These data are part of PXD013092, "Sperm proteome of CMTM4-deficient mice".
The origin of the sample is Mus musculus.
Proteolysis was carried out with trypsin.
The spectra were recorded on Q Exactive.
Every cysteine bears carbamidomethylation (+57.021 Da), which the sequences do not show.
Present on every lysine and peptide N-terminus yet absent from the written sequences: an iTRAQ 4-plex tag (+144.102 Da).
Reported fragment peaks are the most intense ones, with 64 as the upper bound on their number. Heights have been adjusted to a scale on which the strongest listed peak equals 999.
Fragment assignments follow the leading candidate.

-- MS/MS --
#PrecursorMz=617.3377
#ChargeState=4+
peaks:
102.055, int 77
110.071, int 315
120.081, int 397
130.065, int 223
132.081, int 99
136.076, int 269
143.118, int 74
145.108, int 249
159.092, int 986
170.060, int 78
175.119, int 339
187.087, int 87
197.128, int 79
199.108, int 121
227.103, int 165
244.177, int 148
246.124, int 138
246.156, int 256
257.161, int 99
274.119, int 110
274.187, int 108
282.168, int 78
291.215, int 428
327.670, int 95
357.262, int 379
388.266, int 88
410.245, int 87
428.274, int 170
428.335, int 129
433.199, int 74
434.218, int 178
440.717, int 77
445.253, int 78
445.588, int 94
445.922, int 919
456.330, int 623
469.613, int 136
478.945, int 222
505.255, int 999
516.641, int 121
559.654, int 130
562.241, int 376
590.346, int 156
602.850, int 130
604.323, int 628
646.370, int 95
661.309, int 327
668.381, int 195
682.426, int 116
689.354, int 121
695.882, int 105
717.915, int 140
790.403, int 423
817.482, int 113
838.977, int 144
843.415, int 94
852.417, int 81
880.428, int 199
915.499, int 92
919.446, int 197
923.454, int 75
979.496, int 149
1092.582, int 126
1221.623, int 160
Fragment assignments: y1 (175.12), y2 (274.19), y3 (434.22), y4 (505.26), y5 (604.32), y6 (790.40), y7 (919.45), b1 (244.18), b2 (357.26), b3 (456.33), b5 (682.43), b6++ (410.25), b9++ (668.38), b9+++ (445.92), b10++ (717.92), b10+++ (478.95), b11+++ (516.64), b12++ (838.98), b12+++ (559.65), y2-NH3 (257.16), a3 (428.34), int VP (197.13), int PE-CO (199.11), int PE (227.10), int PEHEKD (880.43), imm E (102.06), imm H (110.07), imm W (159.09), cleaved tag (145.11)
Possible identities:
  VLVPEHEKDVLEWVACVR (confidence 0.99)
Mods: only the fixed ones; Calculated monoisotopic mass: 2465.3344 Da; Error: -5.2 ppm; Backbone bonds with an ion: 14 of 17; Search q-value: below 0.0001; Species: Mus musculus; Neutral mass: 2465.322 Da